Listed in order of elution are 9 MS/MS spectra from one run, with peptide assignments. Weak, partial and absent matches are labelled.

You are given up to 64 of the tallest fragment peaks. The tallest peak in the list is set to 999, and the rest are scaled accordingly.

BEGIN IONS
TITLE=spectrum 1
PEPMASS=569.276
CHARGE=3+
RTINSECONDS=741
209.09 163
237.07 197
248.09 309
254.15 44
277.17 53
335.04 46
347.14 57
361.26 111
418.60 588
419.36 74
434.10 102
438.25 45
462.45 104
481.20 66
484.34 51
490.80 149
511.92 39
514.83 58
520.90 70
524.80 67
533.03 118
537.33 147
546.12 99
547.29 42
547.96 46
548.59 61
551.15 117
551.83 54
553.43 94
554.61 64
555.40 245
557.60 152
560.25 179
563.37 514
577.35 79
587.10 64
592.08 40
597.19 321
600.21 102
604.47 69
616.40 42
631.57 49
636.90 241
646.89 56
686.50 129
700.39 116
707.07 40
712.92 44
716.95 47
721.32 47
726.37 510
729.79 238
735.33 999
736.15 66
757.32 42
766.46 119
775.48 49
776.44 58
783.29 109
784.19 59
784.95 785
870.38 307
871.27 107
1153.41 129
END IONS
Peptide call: [TMT6plex]-HVSPADSGEYVC[Carbamidomethyl]R, 0.99
Calculated monoisotopic mass: 1704.8093 Da
From protein: Basement membrane-specific heparan sulfate proteoglycan core protein (HSPG2, P98160)
Measured neutral mass: 1704.806 Da
Peaks accounted for: b6²⁺ (418.60); precursor-H2O³⁺ (563.37); y5 (726.37); y4 (597.19); y7 (870.38); b9²⁺ (555.40); b10²⁺ (636.90); b8²⁺ (490.80); y10 (1153.41); b11²⁺ (686.50); b12²⁺ (766.46); b5²⁺ (361.26); y6 (783.29); y7+i (871.27); b7²⁺ (462.45); y3 (434.10); b3 (553.43); y10²⁺ (577.35); y6+i (784.19); b3²⁺ (277.17); b5 (721.32); y2 (335.04); a2 (438.25); b12-H2O²⁺ (757.32)

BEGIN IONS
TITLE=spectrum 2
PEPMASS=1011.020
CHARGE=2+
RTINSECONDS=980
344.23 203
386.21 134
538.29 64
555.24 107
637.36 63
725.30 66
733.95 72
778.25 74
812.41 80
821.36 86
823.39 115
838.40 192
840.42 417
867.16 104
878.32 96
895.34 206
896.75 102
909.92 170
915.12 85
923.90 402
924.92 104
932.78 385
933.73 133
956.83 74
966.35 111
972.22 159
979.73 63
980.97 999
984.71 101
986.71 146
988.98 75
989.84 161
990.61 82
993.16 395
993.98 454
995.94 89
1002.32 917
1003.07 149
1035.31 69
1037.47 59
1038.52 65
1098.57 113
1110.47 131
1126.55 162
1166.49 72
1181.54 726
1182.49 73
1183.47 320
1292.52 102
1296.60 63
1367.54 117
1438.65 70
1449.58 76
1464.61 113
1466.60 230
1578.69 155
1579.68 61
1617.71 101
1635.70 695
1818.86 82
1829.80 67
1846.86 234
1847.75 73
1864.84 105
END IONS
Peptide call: [TMT6plex]-RGPNGEAGSAGP[Oxidation]P[Oxidation]GPP[Oxidation]GLR, 0.65; [TMT6plex]-RGPNGEAGSAGP[Oxidation]P[Oxidation]GP[Oxidation]PGLR, 0.10; other, 0.25
The peaks do not settle the modification site.
Measured neutral mass: 2020.025 Da
Peaks accounted for (top candidate): precursor-H2O²⁺ (1002.32); y13 (1181.54); y18 (1635.70); b6 (840.42); b18²⁺ (923.90); b11 (1183.47); b18 (1846.86); b14 (1466.60); y9 (895.34); y8 (838.40); b10 (1126.55); y17 (1578.69); b1 (386.21); y12 (1110.47); y15 (1367.54); b6-NH3 (823.39); a10 (1098.57); y16-NH3 (1464.61); y10 (966.35); y5 (555.24); y14-H2O (1292.52); y18-H2O (1617.71); y9-NH3 (878.32); y8-NH3 (821.36); a18 (1818.86); a6 (812.41); b14-NH3 (1449.58); y13+i (1182.49); b18+i (1847.75); b11-NH3 (1166.49); b14²⁺ (733.95); a14 (1438.65); b18-NH3 (1829.80); y7 (725.30); b9-NH3 (1038.52); y5-NH3 (538.29); b4-NH3 (637.36); b12 (1296.60); y17+i (1579.68); b9-H2O (1037.47)

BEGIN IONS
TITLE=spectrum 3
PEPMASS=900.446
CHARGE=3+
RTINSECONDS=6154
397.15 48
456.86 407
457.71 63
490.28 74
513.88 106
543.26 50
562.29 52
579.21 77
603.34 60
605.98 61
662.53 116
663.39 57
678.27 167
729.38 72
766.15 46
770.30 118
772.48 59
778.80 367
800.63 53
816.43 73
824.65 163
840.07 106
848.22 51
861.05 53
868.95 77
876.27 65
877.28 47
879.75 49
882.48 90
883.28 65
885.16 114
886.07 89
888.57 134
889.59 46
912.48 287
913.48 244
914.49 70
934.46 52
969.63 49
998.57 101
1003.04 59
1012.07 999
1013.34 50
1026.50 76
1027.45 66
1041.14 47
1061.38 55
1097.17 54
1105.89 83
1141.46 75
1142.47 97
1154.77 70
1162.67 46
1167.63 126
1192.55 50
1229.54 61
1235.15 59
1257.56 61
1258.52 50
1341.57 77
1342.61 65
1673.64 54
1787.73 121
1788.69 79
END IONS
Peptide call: [TMT6plex]-SLEYC[Carbamidomethyl]STASIDSEN[Deamidated]PPDLNK[TMT6plex], 0.25; [TMT6plex]-SLEYC[Carbamidomethyl]STASIDSENPPDLNK[TMT6plex] via the M+1 peak, 0.10; other, 0.65
The extra dalton could be deamidation or an isotope peak.
Measured neutral mass: 2698.316 Da
Peaks accounted for (top candidate): y6²⁺ (456.86); y6 (912.48); b14 (1787.73); b10-H2O²⁺ (662.53); b14-H2O²⁺ (885.16); b5 (882.48); b18²⁺ (1105.89); b14+i (1788.69); b10 (1341.57); b8 (1141.46); y2 (490.28); b10+i (1342.61); y3 (603.34); b12²⁺ (772.48); b19²⁺ (1162.67)

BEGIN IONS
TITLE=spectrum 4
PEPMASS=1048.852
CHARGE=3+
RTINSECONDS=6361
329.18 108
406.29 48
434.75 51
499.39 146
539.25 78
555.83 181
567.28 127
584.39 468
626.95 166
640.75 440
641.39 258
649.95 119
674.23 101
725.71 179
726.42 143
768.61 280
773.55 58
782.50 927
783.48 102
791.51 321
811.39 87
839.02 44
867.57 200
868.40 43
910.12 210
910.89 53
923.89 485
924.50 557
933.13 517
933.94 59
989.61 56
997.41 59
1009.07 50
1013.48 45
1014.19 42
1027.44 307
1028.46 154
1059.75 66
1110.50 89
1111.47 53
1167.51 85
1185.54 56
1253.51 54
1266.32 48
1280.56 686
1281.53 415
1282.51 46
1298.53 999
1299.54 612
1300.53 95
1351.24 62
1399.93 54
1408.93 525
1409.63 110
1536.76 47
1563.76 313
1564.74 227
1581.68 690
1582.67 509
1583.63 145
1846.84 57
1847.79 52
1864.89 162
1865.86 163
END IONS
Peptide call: [TMT6plex]-GNSGEHGEIGLP[Oxidation]GLP[Oxidation]GLP[Oxidation]GTP[Oxidation]GNEGLDGPR, 0.75; other, 0.25
Measured neutral mass: 3143.534 Da
Peaks accounted for: y13 (1298.53); b14²⁺ (782.50); y16 (1581.68); b11 (1280.56); y13+i (1299.54); b27²⁺ (1408.93); y19²⁺ (933.13); y16+i (1582.67); b17²⁺ (923.89); b10²⁺ (584.39); b11²⁺ (640.75); b11+i (1281.53); y16²⁺ (791.51); b14 (1563.76); y10 (1027.44); b14+i (1564.74); b9²⁺ (555.83); b13²⁺ or y15-H2O²⁺ (725.71); y19+i (1865.86); y19 (1864.89); y10+i (1028.46); b8²⁺ (499.39); y13²⁺ (649.95); y3 (329.18); b5 (674.23); b9 (1110.50); b6 (811.39); b10 or y24²⁺ (1167.51); y5-H2O (539.25); b20²⁺ (1059.75); b26²⁺ (1351.24); b8 (997.41); y20²⁺ (989.61); y12 (1185.54); b7²⁺ (434.75); b6²⁺ (406.29); b24²⁺ (1266.32)

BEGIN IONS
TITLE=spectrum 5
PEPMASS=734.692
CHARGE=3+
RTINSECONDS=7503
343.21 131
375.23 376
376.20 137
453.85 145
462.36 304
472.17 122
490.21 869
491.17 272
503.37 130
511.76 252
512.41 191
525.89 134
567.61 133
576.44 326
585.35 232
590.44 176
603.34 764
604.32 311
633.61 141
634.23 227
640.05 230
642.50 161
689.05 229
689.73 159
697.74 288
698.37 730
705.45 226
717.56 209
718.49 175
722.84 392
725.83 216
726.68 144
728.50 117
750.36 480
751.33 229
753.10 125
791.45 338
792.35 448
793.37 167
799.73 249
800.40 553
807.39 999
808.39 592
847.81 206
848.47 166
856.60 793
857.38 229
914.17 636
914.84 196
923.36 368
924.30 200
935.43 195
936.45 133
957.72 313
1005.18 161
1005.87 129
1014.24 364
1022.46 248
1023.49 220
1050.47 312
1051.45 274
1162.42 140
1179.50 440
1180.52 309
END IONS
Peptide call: unassigned
Measured neutral mass: 2201.054 Da

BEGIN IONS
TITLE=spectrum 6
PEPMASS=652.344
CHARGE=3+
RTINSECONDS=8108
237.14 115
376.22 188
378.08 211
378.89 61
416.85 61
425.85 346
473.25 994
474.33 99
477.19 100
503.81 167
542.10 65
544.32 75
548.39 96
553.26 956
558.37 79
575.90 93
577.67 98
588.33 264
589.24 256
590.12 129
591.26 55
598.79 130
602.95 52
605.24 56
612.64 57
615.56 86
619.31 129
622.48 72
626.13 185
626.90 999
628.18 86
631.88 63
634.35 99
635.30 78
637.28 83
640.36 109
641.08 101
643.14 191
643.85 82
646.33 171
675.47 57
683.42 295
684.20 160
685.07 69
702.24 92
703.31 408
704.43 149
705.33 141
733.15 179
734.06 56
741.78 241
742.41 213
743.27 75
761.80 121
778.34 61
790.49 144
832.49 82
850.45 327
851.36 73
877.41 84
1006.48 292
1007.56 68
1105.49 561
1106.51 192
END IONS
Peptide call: [TMT6plex]-LNTFGDEVFN[Deamidated]DPK[TMT6plex], 0.98
Calculated monoisotopic mass: 1954.0090 Da
From protein: Laminin subunit gamma-1 (LAMC1, P11047)
Measured neutral mass: 1954.010 Da
Peaks accounted for: b9²⁺ (626.90); y2 (473.25); b8²⁺ (553.26); b8 (1105.49); y4 (703.31); y5²⁺ (425.85); y5 (850.45); b7 (1006.48); y3 (588.33); b11²⁺ (741.78); b8+i (1106.51); y1 (376.22); precursor-H2O³⁺ (646.33); b7²⁺ (503.81); y4+i (704.43); b12²⁺ (790.49); y2²⁺ (237.14); y2+i (474.33); b6 (877.41); b3 (558.37); b8-H2O²⁺ (544.32); y5+i (851.36); b7+i (1007.56); b10-H2O²⁺ (675.47)

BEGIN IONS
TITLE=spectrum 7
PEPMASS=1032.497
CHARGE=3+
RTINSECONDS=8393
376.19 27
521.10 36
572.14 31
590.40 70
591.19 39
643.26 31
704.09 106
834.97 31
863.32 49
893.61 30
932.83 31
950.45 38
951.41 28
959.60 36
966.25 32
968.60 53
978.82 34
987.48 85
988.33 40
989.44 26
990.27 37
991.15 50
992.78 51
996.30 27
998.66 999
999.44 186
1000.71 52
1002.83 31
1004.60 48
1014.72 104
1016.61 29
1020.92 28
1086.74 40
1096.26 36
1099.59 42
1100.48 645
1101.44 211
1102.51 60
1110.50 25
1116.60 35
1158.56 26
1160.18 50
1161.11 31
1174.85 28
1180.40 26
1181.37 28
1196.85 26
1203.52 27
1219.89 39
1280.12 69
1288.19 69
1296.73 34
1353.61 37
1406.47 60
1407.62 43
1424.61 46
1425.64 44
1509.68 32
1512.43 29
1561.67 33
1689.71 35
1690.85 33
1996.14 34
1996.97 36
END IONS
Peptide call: [TMT6plex]-GGMDYAYIPPPGLQPEPGYGYAPN[Deamidated]QGR, 0.55; [TMT6plex]-GGMDYAYIPPPGLQPEPGYGYAPNQ[Deamidated]GR, 0.30
The peaks do not settle the modification site.
From protein: Lipoma-preferred partner (LPP, Q93052)
Measured neutral mass: 3094.469 Da
Peaks accounted for (top candidate): y19²⁺ (998.66); b8 (1100.48); b8+i (1101.44); y13²⁺ (704.09); b7 (987.48); b4 (590.40); y13 (1406.47); y8 (863.32); y13+i (1407.62); b7+i (988.33); b14 (1689.71); b14+i (1690.85); b13 (1561.67); y6 (643.26); y11 (1180.40)

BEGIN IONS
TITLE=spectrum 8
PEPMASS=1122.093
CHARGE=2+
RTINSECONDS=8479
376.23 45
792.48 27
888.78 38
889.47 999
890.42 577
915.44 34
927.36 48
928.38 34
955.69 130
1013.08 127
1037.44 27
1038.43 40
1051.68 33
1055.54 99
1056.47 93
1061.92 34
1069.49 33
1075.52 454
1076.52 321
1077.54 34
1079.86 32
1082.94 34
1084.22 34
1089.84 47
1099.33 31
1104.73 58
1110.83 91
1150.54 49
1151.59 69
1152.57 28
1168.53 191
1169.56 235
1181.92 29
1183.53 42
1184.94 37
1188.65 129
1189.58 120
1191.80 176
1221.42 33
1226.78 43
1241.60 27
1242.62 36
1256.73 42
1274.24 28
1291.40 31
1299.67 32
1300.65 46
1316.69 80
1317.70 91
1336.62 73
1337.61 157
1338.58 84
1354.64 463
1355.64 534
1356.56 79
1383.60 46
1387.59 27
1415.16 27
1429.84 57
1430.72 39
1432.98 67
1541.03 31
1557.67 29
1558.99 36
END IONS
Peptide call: VELSEQQLQLWPSDVDK[TMT6plex], 0.99
Calculated monoisotopic mass: 2242.1684 Da
From protein: 2',3'-cyclic-nucleotide 3'-phosphodiesterase (CNP, P09543)
Measured neutral mass: 2242.171 Da
Peaks accounted for: y6 (889.47); y6+i (890.42); b11 (1354.64); y7 (1075.52); y7+i (1076.52); b10 (1168.53); b11-NH3 (1337.61); y8 (1188.65); y8+i (1189.58); b9 (1055.54); b11-NH3+i (1338.58); y9 (1316.69); b11-H2O (1336.62); b10-NH3 (1151.59); y10 (1429.84); b10-H2O (1150.54); b8 (927.36); y1 (376.23); b9-NH3 (1038.43); y10+i (1430.72); b8+i (928.38); y9-NH3 (1299.67); b10-NH3+i (1152.57); b9-H2O (1037.44); y5 (792.48)

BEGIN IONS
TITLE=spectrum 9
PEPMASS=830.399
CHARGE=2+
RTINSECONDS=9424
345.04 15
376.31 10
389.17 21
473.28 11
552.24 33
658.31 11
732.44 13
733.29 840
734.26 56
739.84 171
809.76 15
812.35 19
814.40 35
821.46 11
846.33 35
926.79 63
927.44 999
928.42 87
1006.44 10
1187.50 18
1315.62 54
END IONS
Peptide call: [TMT6plex]-EDGPWIPYQYY, 0.90
Calculated monoisotopic mass: 1658.7820 Da
From protein: Laminin subunit gamma-1 (LAMC1, P11047)
Measured neutral mass: 1658.783 Da
Peaks accounted for: b6 (927.44); y5 (733.29); b10²⁺ (739.84); b6+i (928.42); y5+i (734.26); b9 (1315.62); b5 (814.40); y6 (846.33); b8 (1187.50); y2 (345.04); b7-H2O (1006.44)

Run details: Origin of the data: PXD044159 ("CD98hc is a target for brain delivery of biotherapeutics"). This sample is of Homo sapiens origin. Digestion enzyme: trypsin. Instrument and fragmentation method: Orbitrap Fusion, CID. Fragment masses are of low resolution, good to about 0.5 m/z.